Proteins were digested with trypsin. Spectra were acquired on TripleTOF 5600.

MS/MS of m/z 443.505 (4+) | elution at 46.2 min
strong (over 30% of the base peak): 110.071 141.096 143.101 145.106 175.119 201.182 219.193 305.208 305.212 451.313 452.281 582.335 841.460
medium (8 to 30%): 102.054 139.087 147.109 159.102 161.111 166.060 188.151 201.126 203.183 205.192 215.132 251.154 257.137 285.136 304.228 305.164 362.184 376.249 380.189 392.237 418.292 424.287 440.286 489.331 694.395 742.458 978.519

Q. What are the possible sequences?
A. (+304.21)-FVEIHFNEK(+304.21)
Probability: 99%

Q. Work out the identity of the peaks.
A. 102.054 [immonium E]; 110.071 [immonium H]; 305.208 [whole tag]; 380.189 [int(EIH)]; 451.313 [y(1)]; 694.395 [y(3)]; 841.460 [y(4)]; 978.519 [y(5)]

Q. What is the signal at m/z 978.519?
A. m/z 978.519 is identified as y(5), representing the last 5 residues (HFNEK), charge 1+.

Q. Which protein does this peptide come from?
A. Unconventional myosin-VI (MYO6, Q9UM54), residues 209 to 217.